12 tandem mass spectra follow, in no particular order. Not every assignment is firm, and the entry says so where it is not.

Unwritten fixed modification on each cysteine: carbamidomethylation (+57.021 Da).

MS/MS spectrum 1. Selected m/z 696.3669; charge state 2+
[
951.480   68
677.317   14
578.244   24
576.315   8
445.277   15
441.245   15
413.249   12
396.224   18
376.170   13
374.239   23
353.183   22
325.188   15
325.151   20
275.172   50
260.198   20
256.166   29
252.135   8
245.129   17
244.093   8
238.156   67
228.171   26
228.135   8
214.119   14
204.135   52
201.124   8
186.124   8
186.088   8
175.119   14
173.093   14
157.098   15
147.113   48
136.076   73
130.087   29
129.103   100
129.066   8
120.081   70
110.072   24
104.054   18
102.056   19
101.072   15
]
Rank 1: no confident match

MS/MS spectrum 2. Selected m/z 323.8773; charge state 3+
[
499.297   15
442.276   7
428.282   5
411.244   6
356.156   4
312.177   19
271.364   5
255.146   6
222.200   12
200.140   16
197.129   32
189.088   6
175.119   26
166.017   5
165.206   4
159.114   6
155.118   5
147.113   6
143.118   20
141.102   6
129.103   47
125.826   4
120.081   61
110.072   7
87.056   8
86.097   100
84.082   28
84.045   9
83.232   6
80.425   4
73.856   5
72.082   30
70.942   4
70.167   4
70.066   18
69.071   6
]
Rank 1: no confident match

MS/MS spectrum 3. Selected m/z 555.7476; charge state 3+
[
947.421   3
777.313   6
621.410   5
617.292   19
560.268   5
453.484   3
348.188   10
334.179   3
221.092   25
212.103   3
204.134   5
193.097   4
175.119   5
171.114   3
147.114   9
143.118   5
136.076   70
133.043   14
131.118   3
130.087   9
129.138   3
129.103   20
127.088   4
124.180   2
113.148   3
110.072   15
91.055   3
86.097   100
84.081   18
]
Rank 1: not identified

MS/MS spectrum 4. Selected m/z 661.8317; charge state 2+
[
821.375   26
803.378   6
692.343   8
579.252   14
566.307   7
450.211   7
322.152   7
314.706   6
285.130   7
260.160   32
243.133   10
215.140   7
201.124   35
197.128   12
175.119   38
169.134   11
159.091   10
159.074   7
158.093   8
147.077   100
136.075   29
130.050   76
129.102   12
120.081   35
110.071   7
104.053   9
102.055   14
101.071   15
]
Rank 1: unassigned

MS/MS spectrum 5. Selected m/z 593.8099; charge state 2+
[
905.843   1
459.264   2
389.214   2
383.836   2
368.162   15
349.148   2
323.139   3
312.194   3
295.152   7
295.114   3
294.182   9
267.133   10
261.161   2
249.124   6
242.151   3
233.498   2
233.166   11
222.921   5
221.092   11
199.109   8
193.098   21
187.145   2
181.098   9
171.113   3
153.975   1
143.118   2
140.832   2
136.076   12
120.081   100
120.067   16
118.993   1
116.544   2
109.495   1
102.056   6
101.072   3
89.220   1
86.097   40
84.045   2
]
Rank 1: unidentified

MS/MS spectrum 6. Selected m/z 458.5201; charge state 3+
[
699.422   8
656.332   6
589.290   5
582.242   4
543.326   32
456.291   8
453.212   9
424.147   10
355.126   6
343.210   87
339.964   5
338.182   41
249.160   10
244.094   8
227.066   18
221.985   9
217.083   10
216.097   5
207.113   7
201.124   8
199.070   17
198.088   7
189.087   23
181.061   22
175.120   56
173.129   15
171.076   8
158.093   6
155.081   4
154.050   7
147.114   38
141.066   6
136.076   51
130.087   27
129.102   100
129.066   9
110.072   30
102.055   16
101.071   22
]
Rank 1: no reliable match

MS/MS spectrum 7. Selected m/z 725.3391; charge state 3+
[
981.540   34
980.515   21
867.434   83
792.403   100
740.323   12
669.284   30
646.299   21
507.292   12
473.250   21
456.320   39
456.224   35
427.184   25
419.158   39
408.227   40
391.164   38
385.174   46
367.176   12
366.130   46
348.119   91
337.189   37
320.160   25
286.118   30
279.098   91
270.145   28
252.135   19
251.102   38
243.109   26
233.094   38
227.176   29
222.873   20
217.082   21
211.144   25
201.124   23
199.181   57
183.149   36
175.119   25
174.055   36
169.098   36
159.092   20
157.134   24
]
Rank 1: none found

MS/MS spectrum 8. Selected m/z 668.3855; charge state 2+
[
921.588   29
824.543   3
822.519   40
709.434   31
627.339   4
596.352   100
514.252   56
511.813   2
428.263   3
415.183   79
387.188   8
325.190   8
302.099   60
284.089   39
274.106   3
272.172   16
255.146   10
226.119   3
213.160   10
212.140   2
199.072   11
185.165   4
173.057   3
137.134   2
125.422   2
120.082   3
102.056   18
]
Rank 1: no reliable match

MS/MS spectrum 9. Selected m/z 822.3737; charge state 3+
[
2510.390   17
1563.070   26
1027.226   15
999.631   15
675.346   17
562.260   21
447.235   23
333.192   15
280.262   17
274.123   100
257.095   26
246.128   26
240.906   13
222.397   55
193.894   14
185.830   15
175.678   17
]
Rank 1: LFSCFSFYASPRFSCSTSGTR
Match confidence: very low, 25%
Runners-up: n/a
Fragment matches: 333.192 y3

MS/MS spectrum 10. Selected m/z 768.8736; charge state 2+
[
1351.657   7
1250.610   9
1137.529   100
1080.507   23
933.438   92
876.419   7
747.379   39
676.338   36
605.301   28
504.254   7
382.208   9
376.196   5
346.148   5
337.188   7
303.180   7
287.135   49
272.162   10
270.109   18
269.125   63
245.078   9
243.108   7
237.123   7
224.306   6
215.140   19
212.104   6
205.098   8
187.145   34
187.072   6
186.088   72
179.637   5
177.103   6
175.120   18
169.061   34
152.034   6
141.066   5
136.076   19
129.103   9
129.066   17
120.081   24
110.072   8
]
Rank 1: unassigned

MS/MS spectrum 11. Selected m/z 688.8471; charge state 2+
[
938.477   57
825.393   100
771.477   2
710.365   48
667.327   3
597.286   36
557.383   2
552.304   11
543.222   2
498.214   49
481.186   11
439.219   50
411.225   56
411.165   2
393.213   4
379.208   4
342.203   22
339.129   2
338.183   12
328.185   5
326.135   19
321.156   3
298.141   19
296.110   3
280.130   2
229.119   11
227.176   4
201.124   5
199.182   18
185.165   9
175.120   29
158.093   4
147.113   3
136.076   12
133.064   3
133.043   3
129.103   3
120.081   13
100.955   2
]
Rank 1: APEAELVPYMTR
Match confidence: very low, 35%
Runners-up: n/a
Fragment matches: 175.120 y1 | 342.203 int ELV | 298.141 b3 | 136.076 imm(Y) | 158.093 y1-NH3 | 667.327 y5 | 280.130 b3-H2O

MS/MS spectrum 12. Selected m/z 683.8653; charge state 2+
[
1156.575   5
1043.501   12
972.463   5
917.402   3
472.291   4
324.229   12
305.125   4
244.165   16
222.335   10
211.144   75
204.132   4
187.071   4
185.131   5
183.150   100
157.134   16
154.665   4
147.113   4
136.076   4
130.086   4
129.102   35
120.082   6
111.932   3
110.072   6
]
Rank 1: none found

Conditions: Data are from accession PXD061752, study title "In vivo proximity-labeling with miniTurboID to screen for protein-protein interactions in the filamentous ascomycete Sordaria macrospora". Taxon: Sordaria macrospora. The digestion used trypsin. Mass spectrometer: Q Exactive HF. The peak lists were processed by MaxQuant, which moves fragments of known charge to their 1+ m/z.